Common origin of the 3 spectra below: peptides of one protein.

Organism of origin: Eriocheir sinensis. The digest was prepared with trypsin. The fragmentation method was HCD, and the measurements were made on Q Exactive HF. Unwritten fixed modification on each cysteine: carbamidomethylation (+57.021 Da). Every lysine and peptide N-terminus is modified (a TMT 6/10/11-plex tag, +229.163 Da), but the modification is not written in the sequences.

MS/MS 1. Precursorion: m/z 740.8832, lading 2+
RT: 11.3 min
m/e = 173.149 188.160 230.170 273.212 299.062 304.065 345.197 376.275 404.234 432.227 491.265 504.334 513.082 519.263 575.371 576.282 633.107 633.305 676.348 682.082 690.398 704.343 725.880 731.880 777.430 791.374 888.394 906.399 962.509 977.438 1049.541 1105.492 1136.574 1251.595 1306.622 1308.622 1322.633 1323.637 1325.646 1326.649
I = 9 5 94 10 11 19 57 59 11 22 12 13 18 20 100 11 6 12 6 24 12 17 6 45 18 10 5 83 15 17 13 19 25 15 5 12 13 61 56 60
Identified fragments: 376.275 [y1 +K] | 504.334 [y2 +Q] | 575.371 [y3 +A] | 690.398 [y4 +D] | 777.430 [y5 +S] | 962.509 [y8 +GGA] | 1049.541 [y9 +S] | 1136.574 [y10 +S] | 345.197 [b1 +D] | 432.227 [b2 +S] | 519.263 [b3 +S] | 576.282 [b4 +G] | 633.305 [b5 +G] | 704.343 [b6 +A] | 791.374 [b7 +S] | 906.399 [b8 +D] | 977.438 [b9 +A] | 1105.492 [b10 +Q] | 888.394 [b8-H2O] | 404.234 [a2] | 491.265 [a3] | 676.348 [a6] | 731.880 [p-H2O++] | 230.170 [cleaved tag]
Candidate peptides:
1) DSSGGASDAQK, confident, 99%

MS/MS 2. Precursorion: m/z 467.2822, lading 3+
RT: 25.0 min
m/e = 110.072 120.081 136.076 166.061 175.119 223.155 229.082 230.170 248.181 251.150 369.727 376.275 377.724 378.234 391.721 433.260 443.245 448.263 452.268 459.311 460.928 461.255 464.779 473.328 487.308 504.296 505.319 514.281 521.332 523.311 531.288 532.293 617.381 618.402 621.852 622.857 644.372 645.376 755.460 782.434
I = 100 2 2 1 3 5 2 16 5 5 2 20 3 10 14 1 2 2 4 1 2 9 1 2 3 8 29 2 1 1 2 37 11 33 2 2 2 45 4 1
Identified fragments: 376.275 [y1 +K] | 505.319 [y2 +E] | 618.402 [y3 +L] | 755.460 [y4 +H] | 378.234 [y4++] | 461.255 [b3 +SGS] | 532.293 [b4 +A] | 645.376 [b5 +L] | 782.434 [b6 +H] | 391.721 [b6++] | 448.263 [b7++ +L] | 487.308 [y2-H2O] | 443.245 [b3-H2O] | 514.281 [b4-H2O] | 433.260 [a3] | 504.296 [a4] | 617.381 [a5] | 223.155 [internal LH-CO] | 251.150 [internal LH] | 110.072 [imm H] | 230.170 [cleaved tag]
Candidate peptides:
1) SGSALHLEK, confident, 99%

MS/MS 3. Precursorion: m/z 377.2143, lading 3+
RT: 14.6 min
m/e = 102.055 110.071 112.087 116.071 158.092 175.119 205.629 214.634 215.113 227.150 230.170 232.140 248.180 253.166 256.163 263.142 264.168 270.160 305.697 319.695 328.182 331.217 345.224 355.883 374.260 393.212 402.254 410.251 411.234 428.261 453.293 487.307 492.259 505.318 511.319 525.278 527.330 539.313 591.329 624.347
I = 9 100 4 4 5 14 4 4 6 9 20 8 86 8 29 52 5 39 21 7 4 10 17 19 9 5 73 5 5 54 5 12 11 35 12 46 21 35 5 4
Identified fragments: 175.119 [y1 +R] | 232.140 [y2 +G] | 345.224 [y3 +L] | 492.259 [y4 +M(+15.99)] | 591.329 [y5 +V] | 331.217 [b1 +T] | 402.254 [b2 +A] | 539.313 [b3 +H] | 270.160 [b3++] | 319.695 [b4++ +V] | 393.212 [b5++ +M(+15.99)] | 158.092 [y1-NH3] | 215.113 [y2-NH3] | 428.261 [y4-CH4SO] | 527.330 [y5-CH4SO] | 374.260 [a2] | 511.319 [a3] | 355.883 [p-CH4SO+++] | 110.071 [imm H] | 112.087 [imm R-NH3] | 230.170 [cleaved tag]
Candidate peptides:
1) TAHVM(+15.99)LGR, confident, 99%

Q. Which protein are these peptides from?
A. Hemocyanin subunit 6 (K4EJG5).

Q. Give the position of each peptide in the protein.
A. DSSGGASDAQK (36-46), TAHVMLGR (381-388), SGSALHLEK (584-592).

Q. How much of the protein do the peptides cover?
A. Coverage: 28 of 688 residues, 4%.